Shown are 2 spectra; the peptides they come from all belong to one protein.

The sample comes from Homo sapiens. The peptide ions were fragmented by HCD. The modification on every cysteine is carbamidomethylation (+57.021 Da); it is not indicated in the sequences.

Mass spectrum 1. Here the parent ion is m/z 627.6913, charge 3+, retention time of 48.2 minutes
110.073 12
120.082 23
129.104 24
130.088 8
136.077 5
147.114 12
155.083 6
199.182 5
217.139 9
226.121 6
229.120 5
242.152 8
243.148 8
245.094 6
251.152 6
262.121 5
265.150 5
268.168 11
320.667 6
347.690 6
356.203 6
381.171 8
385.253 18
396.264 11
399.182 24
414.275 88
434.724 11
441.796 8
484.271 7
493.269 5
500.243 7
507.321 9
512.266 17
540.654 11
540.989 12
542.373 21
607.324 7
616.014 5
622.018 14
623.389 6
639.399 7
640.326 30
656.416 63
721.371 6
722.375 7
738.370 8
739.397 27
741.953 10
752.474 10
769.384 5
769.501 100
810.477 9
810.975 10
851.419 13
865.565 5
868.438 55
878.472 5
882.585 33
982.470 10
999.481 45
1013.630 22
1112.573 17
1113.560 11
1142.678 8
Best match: FNHLQVEMILNKPGLK
Probability: 99%
Lower-ranked matches: none in contention
Peaks accounted for:
y1 147.114
y4 414.275
y5 542.373
y6 656.416
y7 769.501
y7^2+ 385.253
y8 882.585
y8^2+ 441.796
y9 1013.630
y9^2+ 507.321
y10 1142.678
y13^2+ 741.953
y14^2+ 810.477
y14^3+ 540.654
b2 262.121
b3 399.182
b4 512.266
b5 640.326
b5^2+ 320.667
b6 739.397
b7 868.438
b7^2+ 434.724
b8 999.481
b8^2+ 500.243
b9 1112.573
y1-H2O 129.104
y1-NH3 130.088
y4-H2O 396.264
y7-NH3 752.474
y8-NH3 865.565
b2-NH3 245.094
b3-H2O 381.171
b6-NH3 722.375
b7-NH3 851.419
a4 484.271
precursor-NH3^3+ 622.018
PG internal 155.083
VE internal 229.120
LQ internal 242.152
NK internal 243.148
HL internal 251.152
PGL internal 268.168
Imm-H 110.073
Imm-F 120.082
y14^3+ isotope 540.989
y14^2+ isotope 810.975

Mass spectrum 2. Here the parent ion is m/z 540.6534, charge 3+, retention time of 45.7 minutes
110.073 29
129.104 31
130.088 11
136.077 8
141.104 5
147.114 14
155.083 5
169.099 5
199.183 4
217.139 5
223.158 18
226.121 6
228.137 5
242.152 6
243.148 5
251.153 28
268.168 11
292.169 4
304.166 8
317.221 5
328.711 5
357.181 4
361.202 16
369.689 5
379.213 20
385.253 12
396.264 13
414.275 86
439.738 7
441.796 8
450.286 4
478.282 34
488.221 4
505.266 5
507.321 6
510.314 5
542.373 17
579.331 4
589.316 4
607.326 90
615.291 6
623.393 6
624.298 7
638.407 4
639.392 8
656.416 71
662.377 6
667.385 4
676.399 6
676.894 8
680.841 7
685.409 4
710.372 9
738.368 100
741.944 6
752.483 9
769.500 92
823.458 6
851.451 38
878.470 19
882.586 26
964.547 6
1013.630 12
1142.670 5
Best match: HLQVEMILNKPGLK
Probability: 99%
Lower-ranked matches: none in contention
Peaks accounted for:
y1 147.114
y3 317.221
y4 414.275
y5 542.373
y6 656.416
y6^2+ 328.711
y7 769.500
y7^2+ 385.253
y8 882.586
y8^2+ 441.796
y9 1013.630
y9^2+ 507.321
y10 1142.670
y12^2+ 685.409
y13^2+ 741.944
b2 251.153
b3 379.213
b4 478.282
b5 607.326
b5^2+ 304.166
b6 738.368
b6^2+ 369.689
b7 851.451
b8 964.547
y1-H2O 129.104
y1-NH3 130.088
y4-H2O 396.264
y6-NH3 639.392
y12-H2O^2+ 676.399
y12-NH3^2+ 676.894
b3-H2O 361.202
b5-H2O 589.316
a2 223.158
a4 450.286
a5 579.331
a6 710.372
a7 823.458
PG internal 155.083
QV internal 228.137
LQ internal 242.152
NK internal 243.148
PGL internal 268.168
QVE internal 357.181
QVEM internal 488.221
Imm-H 110.073

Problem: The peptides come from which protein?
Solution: Aldo-keto reductase family 1 member B1 (AKR1B1, P15121).

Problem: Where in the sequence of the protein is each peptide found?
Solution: FNHLQVEMILNKPGLK (162-177), HLQVEMILNKPGLK (164-177).

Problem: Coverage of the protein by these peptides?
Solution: 16 of 316 amino acid residues (5%).